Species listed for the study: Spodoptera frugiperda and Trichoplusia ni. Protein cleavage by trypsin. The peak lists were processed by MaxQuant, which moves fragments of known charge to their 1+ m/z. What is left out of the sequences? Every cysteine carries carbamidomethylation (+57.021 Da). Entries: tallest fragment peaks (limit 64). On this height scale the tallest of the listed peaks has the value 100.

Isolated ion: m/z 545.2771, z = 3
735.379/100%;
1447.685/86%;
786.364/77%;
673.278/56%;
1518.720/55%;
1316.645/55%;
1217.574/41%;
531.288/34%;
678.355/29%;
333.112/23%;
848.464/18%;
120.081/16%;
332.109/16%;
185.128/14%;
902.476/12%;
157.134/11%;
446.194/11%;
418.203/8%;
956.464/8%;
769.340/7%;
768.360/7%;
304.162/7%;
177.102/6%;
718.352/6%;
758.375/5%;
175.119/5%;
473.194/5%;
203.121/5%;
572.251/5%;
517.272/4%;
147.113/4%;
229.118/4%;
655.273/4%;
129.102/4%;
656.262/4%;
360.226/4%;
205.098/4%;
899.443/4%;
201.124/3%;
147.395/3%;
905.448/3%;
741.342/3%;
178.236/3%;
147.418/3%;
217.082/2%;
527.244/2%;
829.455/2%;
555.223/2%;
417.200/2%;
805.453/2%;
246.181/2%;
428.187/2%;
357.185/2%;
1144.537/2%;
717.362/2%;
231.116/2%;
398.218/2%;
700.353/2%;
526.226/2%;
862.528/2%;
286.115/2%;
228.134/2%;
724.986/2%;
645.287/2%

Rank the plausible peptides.
KNDDAELLGFGNNVK 0.99

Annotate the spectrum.
imm F 120.081 | y1-H2O 129.102 | y1 147.113 | internal-GF-CO 177.102 | internal-GF 205.098 | y2 246.181 | internal-GNN 286.115 | y3 360.226 | b4 473.194 | b5-H2O 526.226 | y5 531.288 | a6 645.287 | b6-H2O 655.273 | b6 673.278 | y6 678.355 | y7-NH3 718.352 | y7 735.379 | b7-H2O 768.360 | b7-NH3 769.340 | b7 786.364 | y8 848.464 | b8 899.443 | b9 956.464

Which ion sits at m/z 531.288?
The annotation at m/z 531.288 is y5, which stands for the last 5 residues (GNNVK), charge 1+.

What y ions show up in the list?
y1, y2, y3, y5, y6, y7 and y8.